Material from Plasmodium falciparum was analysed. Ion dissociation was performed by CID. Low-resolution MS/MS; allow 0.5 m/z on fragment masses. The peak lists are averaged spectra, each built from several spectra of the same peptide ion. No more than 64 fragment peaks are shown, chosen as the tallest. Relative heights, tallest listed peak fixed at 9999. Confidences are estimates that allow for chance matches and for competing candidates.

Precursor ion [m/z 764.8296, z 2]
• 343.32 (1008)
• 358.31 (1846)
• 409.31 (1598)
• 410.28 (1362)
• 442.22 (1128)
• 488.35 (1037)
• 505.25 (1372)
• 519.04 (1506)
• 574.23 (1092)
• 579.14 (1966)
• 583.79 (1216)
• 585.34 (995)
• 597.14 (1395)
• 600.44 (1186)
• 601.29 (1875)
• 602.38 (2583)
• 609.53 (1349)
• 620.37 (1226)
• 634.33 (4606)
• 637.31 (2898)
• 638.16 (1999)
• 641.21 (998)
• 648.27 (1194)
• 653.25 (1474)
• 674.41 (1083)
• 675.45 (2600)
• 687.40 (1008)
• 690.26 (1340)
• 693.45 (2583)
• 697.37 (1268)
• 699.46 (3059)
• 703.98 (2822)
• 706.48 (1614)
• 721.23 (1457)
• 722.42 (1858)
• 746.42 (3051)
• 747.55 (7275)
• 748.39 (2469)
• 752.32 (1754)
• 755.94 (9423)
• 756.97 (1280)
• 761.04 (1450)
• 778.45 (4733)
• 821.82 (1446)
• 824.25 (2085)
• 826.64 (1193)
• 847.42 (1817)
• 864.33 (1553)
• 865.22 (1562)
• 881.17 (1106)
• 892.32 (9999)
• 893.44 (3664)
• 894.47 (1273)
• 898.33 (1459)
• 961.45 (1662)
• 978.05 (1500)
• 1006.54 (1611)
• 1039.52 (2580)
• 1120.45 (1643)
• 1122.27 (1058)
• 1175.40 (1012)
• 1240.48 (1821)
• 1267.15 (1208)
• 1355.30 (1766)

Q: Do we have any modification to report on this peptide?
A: Yes. Mods: oxidation on M3 and oxidation on M10.

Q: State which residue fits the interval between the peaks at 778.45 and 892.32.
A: The difference is 113.87, which corresponds to asparagine (N), residue mass 114.04.

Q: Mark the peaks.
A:
ion	m/z
y6	778.45
y7 +N	892.32
y9 +DI	1120.45
y10^2 +M[+15.9949]	634.33
b3 +NFM[+15.9949]	409.31
b5 +DI	637.31
b7 +NI	864.33
b10 +NDM[+15.9949]	1240.48
y5-17	648.27
b5-17	620.37
b7-17	847.42
b8-17	961.45
precursor-18^2	755.94
y7 13C	893.44

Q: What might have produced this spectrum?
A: NFM[+15.9949]DININDM[+15.9949]NR, probability 0.99

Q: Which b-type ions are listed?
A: b3, b5, b7 and b10.